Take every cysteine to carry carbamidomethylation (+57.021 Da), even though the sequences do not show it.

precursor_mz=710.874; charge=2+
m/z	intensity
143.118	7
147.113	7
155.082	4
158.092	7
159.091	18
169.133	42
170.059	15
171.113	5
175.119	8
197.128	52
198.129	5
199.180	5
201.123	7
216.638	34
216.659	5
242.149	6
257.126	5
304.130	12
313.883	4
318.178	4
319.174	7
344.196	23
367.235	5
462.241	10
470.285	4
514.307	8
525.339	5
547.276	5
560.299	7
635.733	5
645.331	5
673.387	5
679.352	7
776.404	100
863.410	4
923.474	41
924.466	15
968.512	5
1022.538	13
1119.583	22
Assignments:
ion	m/z
y1 +R	175.119
y6	679.352
y7 +P	776.404
y8 +F	923.474
y8^2+	462.241
y9 +V	1022.538
y10 +P	1119.583
y10^2+	560.299
b2 +LG	171.113
y1-NH3	158.092
a2	143.118
int(PV-CO)	169.133
int(PV)	197.128
int(PVF)	344.196
int(PV) M+1	198.129
Candidates:
#1 LGMPVFPSAAQFR - 0.99
Formula: C66H101N17O16S; Share of listed intensity explained: 64%; Cleavages seen: 7 of 12; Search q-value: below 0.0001; Source protein: Alpha-L-iduronidase (IDUA, A0AAA9TNQ4); Neutral mass: 1419.733 Da; Residues the ladder does not order: L1-G2, S8-F12

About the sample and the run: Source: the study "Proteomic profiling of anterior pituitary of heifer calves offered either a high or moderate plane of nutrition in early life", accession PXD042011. The origin of the sample is Bos taurus. The proteins were cleaved with trypsin. Recorded with HCD fragmentation (instrument: Q Exactive HF).